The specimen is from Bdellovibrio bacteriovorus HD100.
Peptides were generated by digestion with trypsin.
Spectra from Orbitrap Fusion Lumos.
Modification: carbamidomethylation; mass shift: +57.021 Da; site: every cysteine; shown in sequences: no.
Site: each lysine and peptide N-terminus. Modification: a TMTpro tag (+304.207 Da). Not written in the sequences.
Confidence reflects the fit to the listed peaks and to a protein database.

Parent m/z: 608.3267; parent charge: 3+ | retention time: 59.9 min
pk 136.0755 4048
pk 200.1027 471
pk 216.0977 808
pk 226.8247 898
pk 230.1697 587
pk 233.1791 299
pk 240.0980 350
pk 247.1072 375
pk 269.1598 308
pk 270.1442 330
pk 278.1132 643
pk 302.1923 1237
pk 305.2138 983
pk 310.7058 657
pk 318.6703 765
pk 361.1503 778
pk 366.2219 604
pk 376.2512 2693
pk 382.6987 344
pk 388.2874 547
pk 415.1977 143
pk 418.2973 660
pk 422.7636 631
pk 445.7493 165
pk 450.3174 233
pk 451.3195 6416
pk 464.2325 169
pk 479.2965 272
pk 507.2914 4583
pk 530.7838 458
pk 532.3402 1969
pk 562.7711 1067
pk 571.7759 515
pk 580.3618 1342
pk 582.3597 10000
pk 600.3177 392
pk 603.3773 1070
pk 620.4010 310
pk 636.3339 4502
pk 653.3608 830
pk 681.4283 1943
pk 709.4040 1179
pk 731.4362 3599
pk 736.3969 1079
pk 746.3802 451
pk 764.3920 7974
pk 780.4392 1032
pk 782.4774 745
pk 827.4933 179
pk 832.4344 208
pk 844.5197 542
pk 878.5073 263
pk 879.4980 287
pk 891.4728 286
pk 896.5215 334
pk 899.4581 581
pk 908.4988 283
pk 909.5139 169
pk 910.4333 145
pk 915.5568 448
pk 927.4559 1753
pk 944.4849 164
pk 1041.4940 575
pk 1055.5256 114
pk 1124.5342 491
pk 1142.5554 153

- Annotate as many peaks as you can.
  y1 +K 451.32
y2 +M 582.36
y3 +V 681.43
y4 +T 782.48
y5 +N 896.52
b1 +A 376.25
b2 +M 507.29
b3 +E 636.33
b4 +Q 764.39
b5 +Y 927.46
b6 +N 1041.49
b7 +T 1142.56
y5-H2O 878.51
y5-NH3 879.50
b4-H2O 746.38
b5-NH3 910.43
b7-H2O 1124.53
a2 479.30
a4 736.40
a5 899.46
internal-NT 216.10
internal-YN 278.11
immonium Y 136.08
tag ion 305.21

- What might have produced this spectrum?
  AMEQYNTVMK
Certainty: confident, 99%
Other contenders: none

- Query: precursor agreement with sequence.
  -1.7 ppm, based on a calculated m/z of 608.3278.